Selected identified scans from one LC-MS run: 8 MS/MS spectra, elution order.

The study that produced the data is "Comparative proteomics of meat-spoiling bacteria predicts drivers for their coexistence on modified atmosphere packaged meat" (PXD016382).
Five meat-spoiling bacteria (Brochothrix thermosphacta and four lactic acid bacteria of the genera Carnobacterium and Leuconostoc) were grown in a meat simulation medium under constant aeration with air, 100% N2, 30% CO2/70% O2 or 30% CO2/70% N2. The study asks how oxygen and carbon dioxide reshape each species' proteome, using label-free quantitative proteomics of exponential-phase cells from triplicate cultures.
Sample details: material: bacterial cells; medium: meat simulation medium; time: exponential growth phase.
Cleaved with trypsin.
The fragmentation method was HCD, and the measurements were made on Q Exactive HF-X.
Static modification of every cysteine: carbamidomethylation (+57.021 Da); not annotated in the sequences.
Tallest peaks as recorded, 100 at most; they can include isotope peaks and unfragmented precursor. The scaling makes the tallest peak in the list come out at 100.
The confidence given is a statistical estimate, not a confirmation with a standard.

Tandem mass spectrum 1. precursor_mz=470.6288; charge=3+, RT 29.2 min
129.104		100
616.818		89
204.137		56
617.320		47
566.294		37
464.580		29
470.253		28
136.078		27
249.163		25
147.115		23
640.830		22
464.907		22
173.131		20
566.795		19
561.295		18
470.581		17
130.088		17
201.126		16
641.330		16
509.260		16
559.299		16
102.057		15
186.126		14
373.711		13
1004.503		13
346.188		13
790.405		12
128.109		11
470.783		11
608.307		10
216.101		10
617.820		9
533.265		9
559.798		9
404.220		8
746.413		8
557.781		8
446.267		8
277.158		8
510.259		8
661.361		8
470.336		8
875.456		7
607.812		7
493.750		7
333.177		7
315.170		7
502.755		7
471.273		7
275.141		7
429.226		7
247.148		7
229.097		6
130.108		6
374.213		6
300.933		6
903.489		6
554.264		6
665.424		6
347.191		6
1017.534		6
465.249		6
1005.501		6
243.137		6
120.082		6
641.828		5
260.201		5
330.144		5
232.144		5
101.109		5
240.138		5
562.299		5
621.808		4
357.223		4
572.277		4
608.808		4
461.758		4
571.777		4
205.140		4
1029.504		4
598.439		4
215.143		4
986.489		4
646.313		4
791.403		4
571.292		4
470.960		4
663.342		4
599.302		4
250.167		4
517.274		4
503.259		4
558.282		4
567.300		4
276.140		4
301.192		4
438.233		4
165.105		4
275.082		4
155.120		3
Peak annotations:
101.109: a1
102.057: immonium E
129.104: y1-H2O
130.088: y1-NH3
130.108: y1-H2O 13C
147.115: y1
240.138: b2-H2O
260.201: y2
461.758: b8-H2O^2
554.264: b5-NH3
571.292: b5
598.439: y5
Suggested sequence: KEQANIQKPLLK
Conf.: 90%
Other contenders: -
Measured neutral mass: 1408.865 Da
Further peaks fit a co-eluting peptide: KYIEEGKDLEGK (3+, m/z 470.26): y2 204.137, y4 446.267, y5 561.295, b5 663.342, y7 746.413, y8 875.456, y9 1004.503

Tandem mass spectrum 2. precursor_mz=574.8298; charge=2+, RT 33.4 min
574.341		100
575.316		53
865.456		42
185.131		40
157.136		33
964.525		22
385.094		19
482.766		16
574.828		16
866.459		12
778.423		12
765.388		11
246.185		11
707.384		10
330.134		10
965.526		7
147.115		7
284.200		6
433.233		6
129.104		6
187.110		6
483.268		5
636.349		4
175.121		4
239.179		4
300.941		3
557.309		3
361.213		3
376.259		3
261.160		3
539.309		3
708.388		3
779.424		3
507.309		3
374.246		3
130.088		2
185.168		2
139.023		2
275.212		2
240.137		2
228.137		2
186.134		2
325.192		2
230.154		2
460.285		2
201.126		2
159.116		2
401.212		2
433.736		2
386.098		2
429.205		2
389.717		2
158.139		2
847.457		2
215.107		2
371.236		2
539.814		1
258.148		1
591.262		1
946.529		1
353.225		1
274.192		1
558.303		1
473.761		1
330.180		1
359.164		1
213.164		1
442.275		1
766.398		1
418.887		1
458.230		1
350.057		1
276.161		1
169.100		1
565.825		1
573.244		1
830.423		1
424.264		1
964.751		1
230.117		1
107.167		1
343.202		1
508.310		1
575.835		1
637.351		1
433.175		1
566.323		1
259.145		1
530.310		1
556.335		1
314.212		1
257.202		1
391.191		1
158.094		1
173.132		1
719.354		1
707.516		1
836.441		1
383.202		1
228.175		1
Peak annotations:
129.104: y1-H2O
130.088: y1-NH3
147.115: y1
157.136: a2
158.139: a2 13C
159.116: int. VS-CO
169.100: int. VS-H2O
185.131: b2
185.168: int. LV-CO
186.134: b2 13C
187.110: int. VS
213.164: int. LV
230.117: int. SAA
230.154: int. TK
240.137: int. VSA-H2O
257.202: y2-H2O
258.148: int. VSA
275.212: y2
284.200: b3
353.225: b4-H2O
359.164: int. SAAE
371.236: b4
376.259: y3
389.717: y7^2
424.264: b5-H2O
433.233: y8^2
433.736: y8^2 13C
442.275: b5
473.761: y9-H2O^2
482.766: y9^2
483.268: y9^2 13C
539.309: y10^2
539.814: y10^2 13C
565.825: precursor-H2O^2
566.323: precursor-H2O^2 13C
574.828: precursor^2
636.349: y5
637.351: y5 13C
707.384: y6
708.388: y6 13C
778.423: y7
779.424: y7 13C
865.456: y8
866.459: y8 13C
964.525: y9
965.526: y9 13C
Suggested sequence: ALVSAAEMTKK
Conf.: 99%
Other contenders: -
Measured neutral mass: 1147.645 Da

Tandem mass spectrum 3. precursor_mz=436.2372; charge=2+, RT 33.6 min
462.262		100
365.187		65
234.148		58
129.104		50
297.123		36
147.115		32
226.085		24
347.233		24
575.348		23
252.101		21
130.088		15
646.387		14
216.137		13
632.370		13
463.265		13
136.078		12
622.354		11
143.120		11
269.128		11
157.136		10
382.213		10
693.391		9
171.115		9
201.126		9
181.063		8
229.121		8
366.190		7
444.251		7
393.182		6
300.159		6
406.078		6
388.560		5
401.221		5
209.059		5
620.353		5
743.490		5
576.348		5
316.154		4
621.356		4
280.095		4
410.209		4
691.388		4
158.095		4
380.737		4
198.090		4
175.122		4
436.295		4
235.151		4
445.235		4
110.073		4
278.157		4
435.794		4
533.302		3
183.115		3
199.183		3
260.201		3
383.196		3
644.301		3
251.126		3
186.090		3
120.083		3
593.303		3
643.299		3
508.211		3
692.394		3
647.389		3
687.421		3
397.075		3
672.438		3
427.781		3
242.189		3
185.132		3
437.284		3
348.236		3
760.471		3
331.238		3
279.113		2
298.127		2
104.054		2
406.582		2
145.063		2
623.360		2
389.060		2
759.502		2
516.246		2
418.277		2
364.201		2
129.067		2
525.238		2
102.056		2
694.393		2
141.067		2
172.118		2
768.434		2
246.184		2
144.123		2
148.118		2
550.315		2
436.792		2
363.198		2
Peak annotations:
102.056: immonium E
129.104: y1-H2O
130.088: y1-NH3
147.115: y1
148.118: y1 13C
216.137: y2-H2O
234.148: y2
235.151: y2 13C
269.128: a3
279.113: b3-H2O
280.095: b3-NH3
297.123: b3
298.127: b3 13C
347.233: y3
348.236: y3 13C
508.211: b5-NH3
525.238: b5
575.348: y5
576.348: y5 13C
632.370: y6
Suggested sequence: [Gln->pyro-Glu]-QQGVELSK
Conf.: 98%
Other contenders: -
Measured neutral mass: 870.460 Da

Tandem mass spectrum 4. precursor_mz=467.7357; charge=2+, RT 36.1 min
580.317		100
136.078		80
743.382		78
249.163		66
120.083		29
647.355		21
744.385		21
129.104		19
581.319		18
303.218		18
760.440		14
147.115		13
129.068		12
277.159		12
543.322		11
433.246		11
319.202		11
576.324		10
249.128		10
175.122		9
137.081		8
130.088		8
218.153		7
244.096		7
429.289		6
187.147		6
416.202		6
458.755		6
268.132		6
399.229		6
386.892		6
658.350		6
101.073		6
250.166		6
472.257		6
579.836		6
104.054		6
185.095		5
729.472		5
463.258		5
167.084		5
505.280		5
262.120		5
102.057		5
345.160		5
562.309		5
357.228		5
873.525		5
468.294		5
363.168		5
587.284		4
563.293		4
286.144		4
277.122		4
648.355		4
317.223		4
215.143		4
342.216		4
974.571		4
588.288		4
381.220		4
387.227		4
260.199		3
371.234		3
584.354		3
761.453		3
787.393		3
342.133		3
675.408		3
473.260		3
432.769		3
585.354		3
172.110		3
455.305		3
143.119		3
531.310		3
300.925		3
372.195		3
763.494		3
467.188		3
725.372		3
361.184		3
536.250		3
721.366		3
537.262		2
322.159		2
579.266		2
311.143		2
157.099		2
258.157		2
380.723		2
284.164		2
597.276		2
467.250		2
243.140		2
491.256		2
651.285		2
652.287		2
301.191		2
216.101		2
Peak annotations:
102.057: immonium E
120.083: immonium F
129.104: y1-H2O
130.088: y1-NH3
147.115: y1
249.128: a2
277.122: b2
317.223: y3
543.322: y5
658.350: y6
787.393: y7
Suggested sequence: FEDPEIGK
Conf.: 90%
Other contenders: -
Measured neutral mass: 933.457 Da

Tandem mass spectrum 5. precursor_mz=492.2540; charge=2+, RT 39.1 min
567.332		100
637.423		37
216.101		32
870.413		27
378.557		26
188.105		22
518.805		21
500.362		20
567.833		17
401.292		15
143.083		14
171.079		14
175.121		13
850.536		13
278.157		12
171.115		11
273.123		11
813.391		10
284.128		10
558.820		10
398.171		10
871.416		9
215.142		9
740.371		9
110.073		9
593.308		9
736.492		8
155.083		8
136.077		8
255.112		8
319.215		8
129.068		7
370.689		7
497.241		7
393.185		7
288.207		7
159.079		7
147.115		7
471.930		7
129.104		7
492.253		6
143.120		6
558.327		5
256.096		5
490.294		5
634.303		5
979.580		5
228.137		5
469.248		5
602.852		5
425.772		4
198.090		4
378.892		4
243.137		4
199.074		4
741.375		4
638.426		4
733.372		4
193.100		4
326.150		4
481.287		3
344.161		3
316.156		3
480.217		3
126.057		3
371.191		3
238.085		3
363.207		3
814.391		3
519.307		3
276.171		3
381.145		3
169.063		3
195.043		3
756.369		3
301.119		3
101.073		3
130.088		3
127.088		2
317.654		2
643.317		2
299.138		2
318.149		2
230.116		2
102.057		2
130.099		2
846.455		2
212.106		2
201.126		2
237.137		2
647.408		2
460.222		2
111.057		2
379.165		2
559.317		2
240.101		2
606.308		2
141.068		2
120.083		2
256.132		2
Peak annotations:
129.104: y1-H2O
130.088: y1-NH3
136.077: immonium Y
143.120: a2
147.115: y1
171.115: b2
228.137: b3
278.157: y2
393.185: y3
492.253: precursor^2
593.308: y5
756.369: y6
813.391: y7
814.391: y7 13C
870.413: y8
871.416: y8 13C
Suggested sequence: LGGYTVDMK
Conf.: 90%
Other contenders: -
Measured neutral mass: 982.493 Da

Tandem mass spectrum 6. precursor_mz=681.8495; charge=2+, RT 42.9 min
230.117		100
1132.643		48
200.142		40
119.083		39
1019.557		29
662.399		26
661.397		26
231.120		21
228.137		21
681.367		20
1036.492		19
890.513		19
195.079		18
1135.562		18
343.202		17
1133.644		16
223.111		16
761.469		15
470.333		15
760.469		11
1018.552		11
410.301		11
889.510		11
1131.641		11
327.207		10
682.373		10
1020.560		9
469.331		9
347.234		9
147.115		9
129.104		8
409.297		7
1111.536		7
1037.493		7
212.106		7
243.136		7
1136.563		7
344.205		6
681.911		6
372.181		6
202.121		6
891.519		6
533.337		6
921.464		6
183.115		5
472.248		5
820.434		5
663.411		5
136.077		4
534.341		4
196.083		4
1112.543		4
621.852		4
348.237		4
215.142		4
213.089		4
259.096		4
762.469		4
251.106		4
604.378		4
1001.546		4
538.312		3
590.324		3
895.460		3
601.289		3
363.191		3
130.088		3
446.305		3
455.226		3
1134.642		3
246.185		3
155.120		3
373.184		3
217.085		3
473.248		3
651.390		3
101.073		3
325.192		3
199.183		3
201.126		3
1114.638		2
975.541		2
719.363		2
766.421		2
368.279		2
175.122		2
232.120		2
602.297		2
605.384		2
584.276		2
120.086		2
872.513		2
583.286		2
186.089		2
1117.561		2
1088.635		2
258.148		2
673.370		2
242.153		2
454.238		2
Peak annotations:
129.104: y1-H2O
130.088: y1-NH3
147.115: y1
200.142: a2
228.137: b2
327.207: b3
363.191: y3
590.324: y5
719.363: y6
921.464: y8
1036.492: y9
1037.493: y9 13C
1117.561: y10-H2O
1135.562: y10
1136.563: y10 13C
Suggested sequence: NLVDTTENLTDK
Conf.: 99%
Other contenders: -
Measured neutral mass: 1361.684 Da

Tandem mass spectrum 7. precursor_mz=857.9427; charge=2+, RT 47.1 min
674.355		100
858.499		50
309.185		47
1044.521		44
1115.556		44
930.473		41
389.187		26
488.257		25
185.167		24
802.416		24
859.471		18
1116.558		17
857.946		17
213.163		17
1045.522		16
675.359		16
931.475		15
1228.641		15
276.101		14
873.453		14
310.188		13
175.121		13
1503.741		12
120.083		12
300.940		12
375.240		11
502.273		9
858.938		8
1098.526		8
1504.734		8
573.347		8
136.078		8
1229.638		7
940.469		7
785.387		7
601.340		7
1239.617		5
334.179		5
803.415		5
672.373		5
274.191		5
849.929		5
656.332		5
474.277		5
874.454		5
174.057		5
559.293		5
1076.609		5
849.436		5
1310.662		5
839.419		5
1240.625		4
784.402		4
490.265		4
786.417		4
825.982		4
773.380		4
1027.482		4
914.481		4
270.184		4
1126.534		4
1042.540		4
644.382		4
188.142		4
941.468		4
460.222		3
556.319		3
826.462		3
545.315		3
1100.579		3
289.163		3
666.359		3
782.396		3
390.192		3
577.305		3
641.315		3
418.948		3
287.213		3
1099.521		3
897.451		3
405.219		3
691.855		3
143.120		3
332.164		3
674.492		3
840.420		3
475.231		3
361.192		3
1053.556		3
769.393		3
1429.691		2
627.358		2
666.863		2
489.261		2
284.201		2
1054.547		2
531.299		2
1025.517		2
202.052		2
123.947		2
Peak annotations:
136.078: immonium Y
143.120: a2
175.121: y1
289.163: y2
334.179: b3
405.219: b4
475.231: y4
782.396: y7
839.419: y8
840.420: y8 13C
849.436: precursor-NH3^2
940.469: y9
941.468: y9 13C
1053.556: y10
1239.617: y12
1240.625: y12 13C
1310.662: y13
Suggested sequence: GLYAAGELTGGLHGENR
Conf.: 90%
Other contenders: -
Measured neutral mass: 1713.871 Da

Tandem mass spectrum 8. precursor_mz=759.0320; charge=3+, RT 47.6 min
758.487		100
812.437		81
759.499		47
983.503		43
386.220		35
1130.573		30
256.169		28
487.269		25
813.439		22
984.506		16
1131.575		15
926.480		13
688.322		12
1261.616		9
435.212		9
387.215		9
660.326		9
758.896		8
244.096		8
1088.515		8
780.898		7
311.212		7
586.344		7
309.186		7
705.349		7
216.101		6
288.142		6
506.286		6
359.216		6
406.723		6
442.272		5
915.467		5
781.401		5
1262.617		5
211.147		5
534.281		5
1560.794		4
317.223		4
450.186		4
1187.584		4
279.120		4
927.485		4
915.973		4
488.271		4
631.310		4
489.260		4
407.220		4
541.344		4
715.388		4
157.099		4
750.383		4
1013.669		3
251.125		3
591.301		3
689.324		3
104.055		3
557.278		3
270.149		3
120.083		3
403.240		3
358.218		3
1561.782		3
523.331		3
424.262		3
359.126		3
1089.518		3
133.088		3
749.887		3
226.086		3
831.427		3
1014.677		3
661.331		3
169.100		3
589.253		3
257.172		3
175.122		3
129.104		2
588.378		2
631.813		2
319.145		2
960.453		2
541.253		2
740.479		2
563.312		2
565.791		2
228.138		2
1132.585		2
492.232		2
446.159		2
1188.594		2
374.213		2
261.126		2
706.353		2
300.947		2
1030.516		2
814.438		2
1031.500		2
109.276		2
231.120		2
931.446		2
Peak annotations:
175.122: y1
216.101: a2
226.086: b2-H2O
244.096: b2
359.126: b3
446.159: b4
780.898: y13^2
781.401: y13^2 13C
831.427: y14^2
915.467: y16^2
915.973: y16^2 13C
960.453: y7
1031.500: y8
1088.515: y9
1089.518: y9 13C
1187.584: y10
1188.594: y10 13C
1560.794: y13
Suggested sequence: NEDSPATPYIVGAYEDSYKR
Conf.: 90%
Other contenders: -
Measured neutral mass: 2274.074 Da
Further peaks fit a co-eluting peptide: VGVMFGNPEVTPGGR (2+, m/z 758.89): b2 157.099, b3 256.169, y4 386.220, b4 387.215, y5 487.269, b5 534.281, b6 591.301, b7 705.349, y7 715.388, y8 812.437, y9 926.480, b9 931.446, y10 983.503, b10 1030.516, y11 1130.573, y12 1261.616